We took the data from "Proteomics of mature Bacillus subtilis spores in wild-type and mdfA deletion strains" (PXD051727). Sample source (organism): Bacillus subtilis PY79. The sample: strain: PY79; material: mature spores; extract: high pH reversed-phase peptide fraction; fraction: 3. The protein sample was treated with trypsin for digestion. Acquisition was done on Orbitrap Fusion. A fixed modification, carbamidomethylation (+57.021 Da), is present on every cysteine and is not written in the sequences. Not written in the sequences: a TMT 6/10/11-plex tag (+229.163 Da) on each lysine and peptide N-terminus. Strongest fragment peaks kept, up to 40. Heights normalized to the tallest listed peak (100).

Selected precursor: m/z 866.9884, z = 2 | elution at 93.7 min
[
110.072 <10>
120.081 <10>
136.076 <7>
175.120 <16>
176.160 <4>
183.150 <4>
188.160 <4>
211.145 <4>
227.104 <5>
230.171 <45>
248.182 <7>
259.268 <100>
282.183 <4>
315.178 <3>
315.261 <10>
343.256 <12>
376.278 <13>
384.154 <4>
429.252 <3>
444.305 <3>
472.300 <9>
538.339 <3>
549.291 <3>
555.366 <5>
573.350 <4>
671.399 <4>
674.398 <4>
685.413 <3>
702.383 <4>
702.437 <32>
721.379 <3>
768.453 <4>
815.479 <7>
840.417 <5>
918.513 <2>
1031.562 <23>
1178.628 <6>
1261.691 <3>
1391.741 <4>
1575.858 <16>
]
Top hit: LETEITDFPLAVR (very high)
Explained intensity: 49%
Peak annotations:
120.081 → imm F
175.120 → y1
230.171 → intact tag
282.183 → internal-PLA
315.261 → a1
343.256 → b1
429.252 → internal-FPLA
444.305 → a2
472.300 → b2
538.339 → y5-NH3
555.366 → y5
573.350 → b3
685.413 → y6-NH3
702.437 → y6
815.479 → b5
918.513 → y8
1031.562 → b7
1178.628 → b8
1261.691 → y11